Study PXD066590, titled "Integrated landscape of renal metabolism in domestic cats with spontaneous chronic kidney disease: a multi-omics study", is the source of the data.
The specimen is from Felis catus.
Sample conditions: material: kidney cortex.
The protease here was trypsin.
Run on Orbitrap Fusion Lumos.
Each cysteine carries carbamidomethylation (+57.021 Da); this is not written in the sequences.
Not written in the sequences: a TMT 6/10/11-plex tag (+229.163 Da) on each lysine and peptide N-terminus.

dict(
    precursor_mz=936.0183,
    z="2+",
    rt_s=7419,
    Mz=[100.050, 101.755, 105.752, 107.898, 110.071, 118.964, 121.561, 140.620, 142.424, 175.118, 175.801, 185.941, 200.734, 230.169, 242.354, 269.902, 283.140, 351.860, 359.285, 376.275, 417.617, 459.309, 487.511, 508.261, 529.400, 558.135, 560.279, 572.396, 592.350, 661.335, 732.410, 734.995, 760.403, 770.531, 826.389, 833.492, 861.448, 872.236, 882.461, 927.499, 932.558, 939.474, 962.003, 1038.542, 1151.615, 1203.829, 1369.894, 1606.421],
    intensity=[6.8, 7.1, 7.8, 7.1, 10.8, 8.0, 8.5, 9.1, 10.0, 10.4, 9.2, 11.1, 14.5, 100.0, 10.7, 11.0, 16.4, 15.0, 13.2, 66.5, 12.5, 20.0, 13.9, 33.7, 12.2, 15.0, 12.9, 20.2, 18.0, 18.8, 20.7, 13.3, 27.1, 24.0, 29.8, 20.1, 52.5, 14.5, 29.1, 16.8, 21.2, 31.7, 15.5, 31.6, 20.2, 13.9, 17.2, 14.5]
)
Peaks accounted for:
m/z 376.275: y1
m/z 592.350: y3
m/z 833.492: y5
m/z 932.558: y6
m/z 508.261: b2
m/z 826.389: b5
m/z 939.474: b6
m/z 1038.542: b7
m/z 1151.615: b8
m/z 927.499: prec-NH3²⁺
m/z 230.169: tag ion
Call: YDNGFIVIQTDK (confidence 99%)
Mods: only the fixed ones
Chemical formula: C80[13C]8H137N17[15N]2O25
Calculated monoisotopic mass: 1870.0242 Da
Precursor error: -1.2 ppm
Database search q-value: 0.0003
Protein's organism: Felis catus
Residues the ladder does not order: Y1-D2, N3-F5, T10-D11